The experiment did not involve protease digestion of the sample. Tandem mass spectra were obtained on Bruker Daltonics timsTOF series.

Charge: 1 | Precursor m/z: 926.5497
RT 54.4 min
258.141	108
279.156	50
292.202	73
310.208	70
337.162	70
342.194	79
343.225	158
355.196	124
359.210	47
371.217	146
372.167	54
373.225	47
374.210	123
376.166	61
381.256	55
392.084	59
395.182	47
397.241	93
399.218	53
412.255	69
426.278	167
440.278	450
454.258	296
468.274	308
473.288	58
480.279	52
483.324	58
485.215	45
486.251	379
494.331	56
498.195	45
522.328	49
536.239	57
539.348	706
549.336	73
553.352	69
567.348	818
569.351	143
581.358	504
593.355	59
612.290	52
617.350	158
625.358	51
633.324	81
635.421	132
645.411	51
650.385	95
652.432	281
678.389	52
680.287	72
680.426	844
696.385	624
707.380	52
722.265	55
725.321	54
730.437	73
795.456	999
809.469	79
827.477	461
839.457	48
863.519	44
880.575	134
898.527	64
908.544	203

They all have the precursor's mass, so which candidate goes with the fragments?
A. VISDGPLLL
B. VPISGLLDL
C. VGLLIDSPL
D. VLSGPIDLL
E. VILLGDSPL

Answer: B, VPISGLLDL.

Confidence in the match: 99%
Fragment assignments: {"473.288": "y4", "617.350": "y6", "730.437": "y7", "827.477": "y8", "310.208": "b3", "397.241": "b4", "454.258": "b5", "567.348": "b6", "680.426": "b7", "795.456": "b8", "342.194": "y3-H2O", "809.469": "y8-H2O", "549.336": "b6-H2O", "539.348": "a6", "652.432": "a7", "908.544": "precursor-H2O", "258.141": "internal-ISG", "355.196": "internal-PISG", "399.218": "internal-GLLD", "468.274": "internal-PISGL", "581.358": "internal-PISGLL"}